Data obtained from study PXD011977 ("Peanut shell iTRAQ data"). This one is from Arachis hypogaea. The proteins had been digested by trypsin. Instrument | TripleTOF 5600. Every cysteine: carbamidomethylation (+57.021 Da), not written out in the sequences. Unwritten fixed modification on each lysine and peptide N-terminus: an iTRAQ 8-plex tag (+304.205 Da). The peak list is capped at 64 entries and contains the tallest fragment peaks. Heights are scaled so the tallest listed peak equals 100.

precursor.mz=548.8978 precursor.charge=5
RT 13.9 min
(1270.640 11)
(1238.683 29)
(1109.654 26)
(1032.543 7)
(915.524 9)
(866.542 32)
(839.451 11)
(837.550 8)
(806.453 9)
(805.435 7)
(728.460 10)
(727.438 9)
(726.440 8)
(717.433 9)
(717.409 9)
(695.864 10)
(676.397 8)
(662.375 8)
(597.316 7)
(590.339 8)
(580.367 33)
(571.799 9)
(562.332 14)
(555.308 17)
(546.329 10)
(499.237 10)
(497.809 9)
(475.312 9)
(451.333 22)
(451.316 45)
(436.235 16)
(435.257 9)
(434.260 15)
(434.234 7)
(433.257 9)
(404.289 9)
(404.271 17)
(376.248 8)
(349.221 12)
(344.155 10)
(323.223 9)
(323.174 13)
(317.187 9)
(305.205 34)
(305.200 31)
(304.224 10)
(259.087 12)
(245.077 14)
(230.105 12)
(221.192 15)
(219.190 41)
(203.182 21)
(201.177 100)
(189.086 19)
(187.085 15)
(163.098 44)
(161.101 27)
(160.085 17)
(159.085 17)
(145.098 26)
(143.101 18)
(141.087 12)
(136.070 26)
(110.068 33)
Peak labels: 451.32: y1, 580.37: y2, 717.41: y3, 1032.54: y5, 434.26: b1, 866.54: b2, 497.81: b3++, 1109.65: b4, 1238.68: b5, 676.40: b6++, 571.80: y6-H2O++, 1270.64: y7-H2O, 546.33: b4-H2O++, 805.44: int(KQDE)
Best hit: EKQDELTQQWEHEK
Confidence in the match: 0.99
Lower-ranked matches: -
Mass error: -2.5 ppm; Share of listed intensity explained: 23%; Cleavages seen: 10 of 13; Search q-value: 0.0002